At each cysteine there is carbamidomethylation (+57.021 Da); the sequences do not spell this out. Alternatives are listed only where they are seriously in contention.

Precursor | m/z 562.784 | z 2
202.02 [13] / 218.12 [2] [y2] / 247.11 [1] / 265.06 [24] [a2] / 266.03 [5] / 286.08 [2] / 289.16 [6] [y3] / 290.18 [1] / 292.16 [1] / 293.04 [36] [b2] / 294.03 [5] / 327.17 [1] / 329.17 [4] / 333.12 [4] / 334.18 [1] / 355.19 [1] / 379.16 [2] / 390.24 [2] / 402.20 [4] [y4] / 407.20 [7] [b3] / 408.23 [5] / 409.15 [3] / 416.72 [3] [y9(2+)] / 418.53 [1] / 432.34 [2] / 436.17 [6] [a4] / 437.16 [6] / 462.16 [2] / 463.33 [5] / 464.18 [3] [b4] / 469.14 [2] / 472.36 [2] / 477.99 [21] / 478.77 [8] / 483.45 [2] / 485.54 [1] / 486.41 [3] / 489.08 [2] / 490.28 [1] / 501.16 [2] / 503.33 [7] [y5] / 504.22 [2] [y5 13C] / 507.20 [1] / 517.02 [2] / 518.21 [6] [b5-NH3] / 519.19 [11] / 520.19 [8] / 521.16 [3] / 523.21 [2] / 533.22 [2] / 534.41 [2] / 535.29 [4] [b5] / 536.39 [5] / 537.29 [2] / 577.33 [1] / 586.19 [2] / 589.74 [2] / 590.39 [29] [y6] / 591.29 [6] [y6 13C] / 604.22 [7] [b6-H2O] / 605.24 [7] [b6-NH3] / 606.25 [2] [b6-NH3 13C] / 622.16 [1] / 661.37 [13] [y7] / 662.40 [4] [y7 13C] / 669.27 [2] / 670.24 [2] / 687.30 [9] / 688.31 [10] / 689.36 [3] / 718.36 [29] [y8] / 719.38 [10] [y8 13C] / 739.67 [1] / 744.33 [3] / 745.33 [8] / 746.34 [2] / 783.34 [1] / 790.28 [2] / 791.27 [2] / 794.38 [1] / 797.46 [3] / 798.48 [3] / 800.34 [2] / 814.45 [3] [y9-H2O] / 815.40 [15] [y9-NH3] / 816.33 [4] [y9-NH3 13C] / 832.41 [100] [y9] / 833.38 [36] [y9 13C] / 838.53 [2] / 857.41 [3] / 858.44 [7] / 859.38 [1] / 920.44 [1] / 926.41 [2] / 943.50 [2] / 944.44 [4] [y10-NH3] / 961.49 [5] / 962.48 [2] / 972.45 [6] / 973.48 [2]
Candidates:
1. YENGASTIAAK, 0.99
Formula: C48H77N13O18
Calculated monoisotopic mass: 1123.5510 Da
Intensity explained: 61%
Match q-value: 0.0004
Protein match: Pyruvate dehydrogenase E1 component subunit alpha (pdhA, Q601D7)
Position in protein: 217-227
Species: Mesomycoplasma hyopneumoniae
Order taken from the database: Y1-E2, A10-K11

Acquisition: The study's record names Mesomycoplasma hyopneumoniae 232 and Mycoplasma feriruminatoris. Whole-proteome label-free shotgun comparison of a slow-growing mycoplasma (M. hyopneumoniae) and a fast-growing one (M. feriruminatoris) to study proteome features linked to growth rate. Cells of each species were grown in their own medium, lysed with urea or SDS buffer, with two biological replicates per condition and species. Digestion enzyme: trypsin. Which instrument and fragmentation? LTQ Orbitrap Velos and CID. Fragment tolerance: 0.5 m/z.